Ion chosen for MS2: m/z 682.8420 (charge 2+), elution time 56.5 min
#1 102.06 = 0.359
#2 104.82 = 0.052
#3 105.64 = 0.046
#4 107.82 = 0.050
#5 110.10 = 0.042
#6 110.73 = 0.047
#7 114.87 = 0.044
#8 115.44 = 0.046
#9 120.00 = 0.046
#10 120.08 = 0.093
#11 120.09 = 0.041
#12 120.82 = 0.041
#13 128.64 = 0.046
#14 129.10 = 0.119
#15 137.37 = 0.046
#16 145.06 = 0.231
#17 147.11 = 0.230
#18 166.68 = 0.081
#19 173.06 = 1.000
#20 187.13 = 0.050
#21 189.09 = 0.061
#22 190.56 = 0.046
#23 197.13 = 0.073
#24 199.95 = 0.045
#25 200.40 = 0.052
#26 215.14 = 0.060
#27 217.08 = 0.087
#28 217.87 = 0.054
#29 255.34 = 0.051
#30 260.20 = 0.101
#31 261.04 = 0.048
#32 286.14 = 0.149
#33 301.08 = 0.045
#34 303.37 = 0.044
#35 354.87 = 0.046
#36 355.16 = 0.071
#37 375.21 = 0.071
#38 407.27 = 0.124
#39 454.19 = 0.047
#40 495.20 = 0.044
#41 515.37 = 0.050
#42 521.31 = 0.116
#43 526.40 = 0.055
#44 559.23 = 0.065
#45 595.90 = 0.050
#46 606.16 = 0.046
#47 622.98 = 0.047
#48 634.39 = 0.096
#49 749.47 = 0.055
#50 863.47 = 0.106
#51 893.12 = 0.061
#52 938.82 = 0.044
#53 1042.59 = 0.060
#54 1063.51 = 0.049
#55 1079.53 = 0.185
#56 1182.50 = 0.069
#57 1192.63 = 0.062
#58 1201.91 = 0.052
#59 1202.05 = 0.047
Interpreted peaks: {"b(1)": 173.06, "imm(E)": 102.06, "a(1)": 145.06, "y(1)": 147.11, "y(9)": 1079.53, "b(2)": 286.14, "y(3)": 407.27, "y(1)-H2O": 129.10, "y(4)": 521.31, "y(7)": 863.47, "y(2)": 260.20, "y(5)": 634.39, "imm(F)": 120.08, "internal SE": 217.08, "b(3)-H2O": 355.16, "internal LNF": 375.21, "y(10)": 1192.63, "internal SE-CO": 189.09}
Top hit: (+43.01)-ELSENDLNFIK 0.99
Modifications: carbamylation on the N-terminus
Mass error: +5.5 ppm
Cleavages seen: 8 of 10
Organism: Homo sapiens
Residues whose order the peaks leave open: S3-E4, N5-D6

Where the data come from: Sample origin: Homo sapiens. Recorded for this sample: clinical group: histologically normal; time: adult; material: esophagus; extract: basic reversed-phase peptide fractionation; method: basic reversed-phase fractionation, LTQ Orbitrap Velos; fraction: 02. Fragmentation technique: HCD.